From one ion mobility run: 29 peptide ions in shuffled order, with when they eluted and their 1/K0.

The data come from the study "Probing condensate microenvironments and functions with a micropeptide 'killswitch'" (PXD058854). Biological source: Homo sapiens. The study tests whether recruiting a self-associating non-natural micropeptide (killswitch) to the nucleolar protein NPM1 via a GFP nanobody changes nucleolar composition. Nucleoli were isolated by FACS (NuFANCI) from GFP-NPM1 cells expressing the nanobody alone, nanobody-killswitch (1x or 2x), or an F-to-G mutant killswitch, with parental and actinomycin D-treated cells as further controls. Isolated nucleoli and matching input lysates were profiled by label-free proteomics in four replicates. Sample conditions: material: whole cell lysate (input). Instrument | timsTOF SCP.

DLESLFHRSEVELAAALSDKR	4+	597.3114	56.7	0.860
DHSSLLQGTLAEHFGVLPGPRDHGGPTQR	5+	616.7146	40.4	0.895
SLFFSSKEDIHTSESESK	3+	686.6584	27.9	0.905
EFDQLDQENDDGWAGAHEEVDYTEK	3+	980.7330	34.8	1.010
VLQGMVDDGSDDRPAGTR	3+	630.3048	21.4	0.871
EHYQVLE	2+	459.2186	21.3	0.779
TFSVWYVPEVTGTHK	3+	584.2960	44.1	0.857
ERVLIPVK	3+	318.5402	24.6	0.672
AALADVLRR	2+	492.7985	27.9	0.842
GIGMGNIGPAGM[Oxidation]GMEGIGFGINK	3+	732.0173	47.6	0.968
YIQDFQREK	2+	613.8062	16.7	0.928
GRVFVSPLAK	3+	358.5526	26.4	0.711
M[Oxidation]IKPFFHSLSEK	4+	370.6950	28.4	0.723
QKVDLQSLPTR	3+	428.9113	24.3	0.798
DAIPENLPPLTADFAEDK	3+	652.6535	48.2	0.839
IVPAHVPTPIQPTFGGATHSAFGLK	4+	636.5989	41.8	0.929
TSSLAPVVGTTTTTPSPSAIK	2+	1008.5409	35.6	1.206
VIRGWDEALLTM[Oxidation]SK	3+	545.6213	36.8	0.821
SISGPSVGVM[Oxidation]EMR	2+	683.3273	34.6	0.958
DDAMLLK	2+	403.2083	26.1	0.751
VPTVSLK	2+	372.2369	23.5	0.719
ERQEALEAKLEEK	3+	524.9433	18.5	0.818
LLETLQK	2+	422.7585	25.6	0.765
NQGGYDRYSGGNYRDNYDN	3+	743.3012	17.3	0.866
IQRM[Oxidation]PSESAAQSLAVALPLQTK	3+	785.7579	40.7	1.057
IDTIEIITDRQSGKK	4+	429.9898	28.9	0.706
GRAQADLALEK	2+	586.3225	17.4	0.904
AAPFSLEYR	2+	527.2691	34.0	0.838
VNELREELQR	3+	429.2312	20.1	0.708